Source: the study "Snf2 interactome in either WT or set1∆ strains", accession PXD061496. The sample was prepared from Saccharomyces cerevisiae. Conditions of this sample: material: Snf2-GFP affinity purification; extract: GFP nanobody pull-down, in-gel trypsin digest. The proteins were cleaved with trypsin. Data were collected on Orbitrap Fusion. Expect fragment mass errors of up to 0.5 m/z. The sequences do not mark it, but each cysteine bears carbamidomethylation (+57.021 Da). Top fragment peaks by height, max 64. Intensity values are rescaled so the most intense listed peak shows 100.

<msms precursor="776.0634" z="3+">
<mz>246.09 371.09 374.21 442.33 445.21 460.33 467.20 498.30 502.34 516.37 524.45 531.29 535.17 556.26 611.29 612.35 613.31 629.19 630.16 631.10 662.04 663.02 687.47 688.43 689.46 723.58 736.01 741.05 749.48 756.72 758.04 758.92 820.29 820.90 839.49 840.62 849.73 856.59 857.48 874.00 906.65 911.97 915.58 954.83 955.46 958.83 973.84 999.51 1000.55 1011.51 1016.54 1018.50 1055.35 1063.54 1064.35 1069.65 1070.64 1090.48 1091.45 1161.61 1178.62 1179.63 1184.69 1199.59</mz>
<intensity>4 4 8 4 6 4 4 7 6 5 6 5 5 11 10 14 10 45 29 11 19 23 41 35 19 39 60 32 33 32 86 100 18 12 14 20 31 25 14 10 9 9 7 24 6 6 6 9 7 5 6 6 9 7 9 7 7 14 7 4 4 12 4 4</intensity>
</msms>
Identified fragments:
246.09,y2 +VK
374.21,y3 +Q
502.34,y4 +Q
687.47,y6 +GQ
915.58,y8 +N[+0.9840]I
736.01,y13^2
849.73,y15^2 +NI
1063.54,y19^2
516.37,b5
856.59,b8 +INI
1069.65,b10 +NV
535.17,b10^2
820.29,b15^2
1090.48,b20^2
1011.51,y9-H2O
498.30,b5-H2O
611.29,b6-H2O
839.49,b8-NH3
612.35,y5-H2O or b6-NH3
629.19,b6 or y11^2
857.48,b8 M+1
ID: SLNSNININVNNNN[+0.9840]IGQQQVK, 45%; SLNSNININVN[+0.9840]NNNIGQQQVK, 20%; SLNSNININVNNN[+0.9840]NIGQQQVK, 10%; SLNSNININVNN[+0.9840]NNIGQQQVK, 10%
Protein: SWI/SNF chromatin-remodeling complex subunit SWI1 (SWI1, P09547)
Position in protein: 573-593
Taxon: Saccharomyces cerevisiae